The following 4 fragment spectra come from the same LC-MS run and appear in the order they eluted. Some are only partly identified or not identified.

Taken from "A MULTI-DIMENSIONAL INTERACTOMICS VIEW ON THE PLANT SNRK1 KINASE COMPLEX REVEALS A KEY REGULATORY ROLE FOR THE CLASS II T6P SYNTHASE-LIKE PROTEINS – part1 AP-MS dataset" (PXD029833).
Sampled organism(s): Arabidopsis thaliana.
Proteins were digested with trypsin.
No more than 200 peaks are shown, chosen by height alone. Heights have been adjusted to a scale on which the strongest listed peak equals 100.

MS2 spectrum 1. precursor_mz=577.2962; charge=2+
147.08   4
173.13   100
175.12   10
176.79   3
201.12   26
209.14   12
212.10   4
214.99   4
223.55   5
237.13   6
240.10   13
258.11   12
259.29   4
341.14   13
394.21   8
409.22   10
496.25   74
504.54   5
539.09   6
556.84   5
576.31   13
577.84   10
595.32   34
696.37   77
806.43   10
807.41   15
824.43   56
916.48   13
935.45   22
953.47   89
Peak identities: [(175.12, "y1 +R"), (409.22, "y3 +AY"), (496.25, "y4 +S"), (595.32, "y5 +V"), (696.37, "y6 +T"), (824.43, "y7 +Q"), (953.47, "y8 +E"), (201.12, "b2 +SI"), (935.45, "y8-H2O"), (173.13, "a2"), (240.10, "internal EQ-H2O"), (258.11, "internal EQ")]
Best candidate: SIEQTVSAYR 99%
Chemical formula: C49H80N14O18; Mass error: +0.3 ppm; Peptide ends: one end was not made by the enzyme

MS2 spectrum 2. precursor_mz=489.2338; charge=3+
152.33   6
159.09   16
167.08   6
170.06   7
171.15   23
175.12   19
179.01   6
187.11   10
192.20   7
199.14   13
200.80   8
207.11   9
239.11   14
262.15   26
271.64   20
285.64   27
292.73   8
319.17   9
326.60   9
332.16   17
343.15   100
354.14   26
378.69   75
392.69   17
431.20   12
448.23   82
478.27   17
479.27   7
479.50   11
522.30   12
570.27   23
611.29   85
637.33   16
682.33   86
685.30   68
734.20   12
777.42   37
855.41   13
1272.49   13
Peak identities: [(175.12, "y1 +R"), (262.15, "y2 +S"), (448.23, "y3 +W"), (611.29, "y4 +Y"), (682.33, "y5 +A"), (685.30, "b6"), (343.15, "b6++"), (392.69, "b7++ +V"), (855.41, "b8 +A"), (431.20, "y3-NH3"), (332.16, "b3-H2O"), (570.27, "b5-H2O"), (285.64, "b5-H2O++"), (187.11, "internal VS"), (239.11, "internal TH"), (159.09, "Imm-W")]
Best candidate: YVSTHD(-h2o)VAYWSR 40%; or YVS(-h2o)THDVAYWSR 35%; or YVST(-h2o)HDVAYWSR 10%
Source protein: Probable alpha,alpha-trehalose-phosphate synthase [UDP-forming] 7 (TPS7, Q9LMI0)

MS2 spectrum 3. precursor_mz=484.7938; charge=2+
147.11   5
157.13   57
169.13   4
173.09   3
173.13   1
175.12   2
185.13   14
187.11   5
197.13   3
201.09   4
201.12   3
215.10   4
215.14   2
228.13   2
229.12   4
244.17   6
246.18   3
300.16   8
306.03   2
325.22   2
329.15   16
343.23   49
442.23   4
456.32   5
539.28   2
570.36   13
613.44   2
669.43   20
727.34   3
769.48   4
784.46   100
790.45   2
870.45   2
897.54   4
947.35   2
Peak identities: [(147.11, "y1 +K"), (246.18, "y2 +V"), (343.23, "y3 +P"), (456.32, "y4 +L"), (570.36, "y5 +N"), (669.43, "y6 +V"), (784.46, "y7 +D"), (897.54, "y8 +L"), (185.13, "b2 +AL"), (300.16, "b3 +D"), (325.22, "y3-H2O"), (157.13, "a2"), (169.13, "internal PV-CO"), (187.11, "internal DV-CO"), (197.13, "internal PV"), (201.12, "internal LD-CO"), (215.10, "internal DV"), (228.13, "internal NL"), (229.12, "internal LD"), (329.15, "internal DVN"), (442.23, "internal LDVN")]
Best candidate: ALDVNLPVK 99%
Chemical formula: C44H77N11O13; Mass error: +2.9 ppm; Peptide ends: one end was not made by the enzyme

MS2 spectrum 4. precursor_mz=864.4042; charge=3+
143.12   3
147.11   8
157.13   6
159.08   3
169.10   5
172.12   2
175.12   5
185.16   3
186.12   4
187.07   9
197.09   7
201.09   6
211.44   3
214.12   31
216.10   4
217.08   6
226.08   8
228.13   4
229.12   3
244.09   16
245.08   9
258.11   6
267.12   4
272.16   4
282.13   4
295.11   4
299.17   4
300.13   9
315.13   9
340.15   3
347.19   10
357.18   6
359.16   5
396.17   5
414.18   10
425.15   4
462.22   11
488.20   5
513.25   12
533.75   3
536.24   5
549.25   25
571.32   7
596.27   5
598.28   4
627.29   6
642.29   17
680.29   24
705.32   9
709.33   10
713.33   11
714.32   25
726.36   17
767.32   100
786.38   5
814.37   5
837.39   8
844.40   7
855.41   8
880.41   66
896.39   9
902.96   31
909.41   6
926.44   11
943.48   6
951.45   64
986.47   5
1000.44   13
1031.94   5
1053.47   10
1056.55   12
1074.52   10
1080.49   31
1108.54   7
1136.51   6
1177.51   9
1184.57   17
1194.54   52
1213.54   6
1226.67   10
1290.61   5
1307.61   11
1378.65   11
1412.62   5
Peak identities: [(147.11, "y1 +K"), (347.19, "y3 +AE"), (462.22, "y4 +D"), (549.25, "y5 +S"), (680.29, "y6 +M"), (767.32, "y7 +S"), (880.41, "y8 +L"), (951.45, "y9 +A"), (1080.49, "y10 +E"), (1194.54, "y11 +N"), (1307.61, "y12 +L"), (1378.65, "y13 +A"), (214.12, "b2 +VN"), (513.25, "b4 +PW(ox)"), (627.29, "b5 +N"), (726.36, "b6 +V"), (855.41, "b7 +E"), (926.44, "b8 +A"), (1213.54, "b11 +TGE"), (1177.51, "y11-NH3"), (197.09, "b2-NH3"), (709.33, "b6-NH3"), (837.39, "b7-H2O"), (909.41, "b8-NH3"), (186.12, "a2"), (159.08, "internal TG"), (187.07, "internal GE"), (201.09, "internal EA"), (216.10, "internal NE-CO"), (226.08, "internal NE-H2O"), (228.13, "internal LN"), (244.09, "internal NE"), (258.11, "internal GEA"), (299.17, "internal ALN"), (300.13, "internal PW(ox)"), (315.13, "internal NEA"), (357.18, "internal LNE"), (359.16, "internal EATG"), (414.18, "internal NPW(ox)"), (642.29, "internal PW(ox)NVE"), (713.33, "internal PW(ox)NVEA")]
Best candidate: VNPW(ox)NVEATGEALNEALSMSDAEK 70%; or VNP(ox)WNVEATGEALNEALSMSDAEK 5%